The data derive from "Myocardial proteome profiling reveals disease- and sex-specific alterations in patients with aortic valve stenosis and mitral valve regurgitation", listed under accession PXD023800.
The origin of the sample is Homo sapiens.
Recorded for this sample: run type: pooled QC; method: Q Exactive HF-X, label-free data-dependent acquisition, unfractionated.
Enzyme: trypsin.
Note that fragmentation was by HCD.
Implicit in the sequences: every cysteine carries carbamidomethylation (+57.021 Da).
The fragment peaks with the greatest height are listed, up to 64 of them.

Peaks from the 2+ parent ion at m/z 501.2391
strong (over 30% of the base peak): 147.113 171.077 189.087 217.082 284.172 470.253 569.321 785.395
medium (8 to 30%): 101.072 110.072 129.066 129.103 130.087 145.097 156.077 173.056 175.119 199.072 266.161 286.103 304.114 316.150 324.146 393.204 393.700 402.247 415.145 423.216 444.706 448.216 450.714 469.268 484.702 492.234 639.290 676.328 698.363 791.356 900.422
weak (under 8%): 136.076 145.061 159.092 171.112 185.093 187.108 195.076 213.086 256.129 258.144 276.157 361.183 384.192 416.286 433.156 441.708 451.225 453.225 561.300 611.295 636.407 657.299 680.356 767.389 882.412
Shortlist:
1. TDSEVWHK 0.99
Modified residues: none
Calculated mass: 1000.4614 Da
Precursor mass error: +2.2 ppm
Protein's organism: Homo sapiens
What each peak is: 217.082: b_2; 189.087: a_2; 785.395: y_6; 284.172: y_2; 470.253: y_3; 569.321: y_4; 147.113: y_1; 110.072: immonium H; 266.161: y_2-H2O; 900.422: y_7; 129.103: y_1-H2O; 324.146: internal-WH; 130.087: y_1-NH3; 698.363: y_5; 393.204: y_6++; 492.234: parent-H2O++; 450.714: y_7++; 286.103: b_3-H2O; 415.145: b_4-H2O; 199.072: b_2-H2O; 304.114: b_3; 423.216: internal-VWH; 316.150: internal-SEV; 767.389: y_6-H2O; 159.092: immonium W; 441.708: y_7-H2O++; 433.156: b_4; 384.192: y_6-H2O++; 882.412: y_7-H2O; 453.225: y_3-NH3; 680.356: y_5-H2O